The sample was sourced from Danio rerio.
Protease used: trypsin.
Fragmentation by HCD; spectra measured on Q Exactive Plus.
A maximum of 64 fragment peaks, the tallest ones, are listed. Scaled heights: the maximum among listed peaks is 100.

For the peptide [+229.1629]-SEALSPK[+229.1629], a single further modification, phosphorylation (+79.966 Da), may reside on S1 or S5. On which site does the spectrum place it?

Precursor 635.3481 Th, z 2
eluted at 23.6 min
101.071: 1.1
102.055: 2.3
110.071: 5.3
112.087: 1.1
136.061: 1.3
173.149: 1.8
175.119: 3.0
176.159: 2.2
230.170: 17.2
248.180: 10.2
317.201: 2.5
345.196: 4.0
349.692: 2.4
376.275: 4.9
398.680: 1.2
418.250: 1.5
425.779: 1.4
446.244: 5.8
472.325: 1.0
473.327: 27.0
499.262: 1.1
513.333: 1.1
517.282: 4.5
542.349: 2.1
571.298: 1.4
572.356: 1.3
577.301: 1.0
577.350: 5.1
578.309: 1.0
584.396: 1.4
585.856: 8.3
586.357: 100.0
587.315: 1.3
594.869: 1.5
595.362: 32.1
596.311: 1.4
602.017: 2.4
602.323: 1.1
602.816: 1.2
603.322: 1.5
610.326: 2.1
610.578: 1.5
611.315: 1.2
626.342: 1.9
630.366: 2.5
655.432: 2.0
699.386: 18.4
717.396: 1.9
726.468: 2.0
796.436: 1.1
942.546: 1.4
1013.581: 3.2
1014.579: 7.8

What is seen for b2+ at 446.244, b3+ at 517.282 and b4+ at 630.366 fits S5 and does not fit S1. Assigned site S5: [+229.1629]-SEALS[+79.9663]PK[+229.1629].

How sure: 99%
Peak identities: 102.055 = imm(E), 230.170 = whole tag, 317.201 = b1+, 376.275 = y1+, 418.250 = a2+, 446.244 = b2+, 473.327 = y2+, 517.282 = b3+, 542.349 = y3-H3PO4+, 586.357 = p-H3PO4++, 626.342 = p-H2O++, 630.366 = b4+, 655.432 = y4-H3PO4+, 699.386 = b5-H3PO4+, 726.468 = y5-H3PO4+, 796.436 = b6-H3PO4+